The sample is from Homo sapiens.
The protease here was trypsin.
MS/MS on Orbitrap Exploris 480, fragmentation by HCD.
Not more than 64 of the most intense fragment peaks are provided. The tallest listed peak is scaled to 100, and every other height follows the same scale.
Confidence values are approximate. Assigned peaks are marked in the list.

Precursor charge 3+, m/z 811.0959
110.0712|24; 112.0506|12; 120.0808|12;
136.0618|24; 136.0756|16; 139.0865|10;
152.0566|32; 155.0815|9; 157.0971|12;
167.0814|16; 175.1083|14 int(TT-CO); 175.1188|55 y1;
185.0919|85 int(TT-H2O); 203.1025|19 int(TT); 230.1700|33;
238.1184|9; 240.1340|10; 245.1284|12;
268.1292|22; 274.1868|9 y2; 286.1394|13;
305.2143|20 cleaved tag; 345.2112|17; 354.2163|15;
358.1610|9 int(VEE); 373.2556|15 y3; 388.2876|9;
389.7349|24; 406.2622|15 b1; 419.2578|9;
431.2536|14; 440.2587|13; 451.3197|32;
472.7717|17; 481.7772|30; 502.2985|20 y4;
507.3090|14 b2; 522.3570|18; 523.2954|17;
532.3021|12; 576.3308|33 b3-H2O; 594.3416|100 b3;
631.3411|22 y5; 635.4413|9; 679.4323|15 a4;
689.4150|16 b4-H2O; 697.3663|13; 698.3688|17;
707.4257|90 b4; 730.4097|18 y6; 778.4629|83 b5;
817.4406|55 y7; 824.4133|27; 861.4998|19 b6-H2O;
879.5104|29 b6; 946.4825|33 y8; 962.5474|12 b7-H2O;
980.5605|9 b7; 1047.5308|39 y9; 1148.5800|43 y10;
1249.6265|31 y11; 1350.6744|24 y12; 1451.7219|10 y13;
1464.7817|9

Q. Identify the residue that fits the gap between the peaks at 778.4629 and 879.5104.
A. Observed difference: 101.0475. Matching residue: threonine (T). Residue mass: 101.0477.

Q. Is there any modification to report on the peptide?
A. Yes (a TMTpro tag on the N-terminus).

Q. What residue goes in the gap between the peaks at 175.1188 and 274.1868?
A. Spacing 99.0680 -> valine (V), residue mass 99.0684.

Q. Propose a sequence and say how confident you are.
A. [+304.2071]-TTSIATTTTTTTESVEEVVR (confidence 0.99)

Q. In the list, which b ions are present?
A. b1, b2, b3, b4, b5, b6 and b7.

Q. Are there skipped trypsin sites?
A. None present.